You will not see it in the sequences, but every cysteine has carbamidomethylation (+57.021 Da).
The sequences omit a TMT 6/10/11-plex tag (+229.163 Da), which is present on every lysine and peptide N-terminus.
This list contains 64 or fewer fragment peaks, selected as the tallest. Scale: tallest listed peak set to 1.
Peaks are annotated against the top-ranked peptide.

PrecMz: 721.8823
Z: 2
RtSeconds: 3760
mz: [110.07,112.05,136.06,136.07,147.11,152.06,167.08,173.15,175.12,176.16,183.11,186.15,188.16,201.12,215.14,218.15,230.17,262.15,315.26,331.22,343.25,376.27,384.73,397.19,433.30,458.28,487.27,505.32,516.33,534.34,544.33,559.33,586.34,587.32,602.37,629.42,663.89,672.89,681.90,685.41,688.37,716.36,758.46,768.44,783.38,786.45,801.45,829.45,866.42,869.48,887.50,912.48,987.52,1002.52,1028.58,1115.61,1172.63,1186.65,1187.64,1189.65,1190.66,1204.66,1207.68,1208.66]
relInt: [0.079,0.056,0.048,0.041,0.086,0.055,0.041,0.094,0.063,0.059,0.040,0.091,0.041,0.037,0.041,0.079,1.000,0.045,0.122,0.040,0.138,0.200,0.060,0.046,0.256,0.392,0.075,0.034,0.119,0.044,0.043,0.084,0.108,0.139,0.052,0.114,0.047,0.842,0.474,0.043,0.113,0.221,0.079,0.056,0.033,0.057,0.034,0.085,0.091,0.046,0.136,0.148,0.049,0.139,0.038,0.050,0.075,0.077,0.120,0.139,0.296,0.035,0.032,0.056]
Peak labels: 376.27 y1, 433.30 y2, 343.25 b1, 458.28 b2, 587.32 b3, 716.36 b4, 829.45 b5, 516.33 y3-H3PO4, 629.42 y4-H3PO4, 758.46 y5-H3PO4, 887.50 y6-H3PO4, 1002.52 y7-H3PO4, 912.48 b6-H3PO4, 315.26 a1, 559.33 a3, 688.37 a4, 801.45 a5, 672.89 prec-H3PO4++, 230.17 intact tag
Top hit: IDEELT(+79.97)GK (99%)
Modified residues: phosphorylation on T6; Calculated mass: 1441.7471 Da; Precursor mass error: +2.0 ppm; Share of listed intensity explained: 57%; Bond coverage: 7 of 7; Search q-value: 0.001; Protein match: Nuclear pore complex protein Nup85 (NUP85, Q9BW27); Residues: 85-92; Order taken from the database: none

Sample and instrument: Source organism: Homo sapiens. Cell lysates digested, labelled with tandem mass tags, phosphopeptides enriched by immobilized metal affinity chromatography (stepwise elution fractions); LC-MS/MS on a Q Exactive with MS2-based TMT quantitation. Proteolysis: trypsin. Tandem mass spectra were obtained on Q Exactive.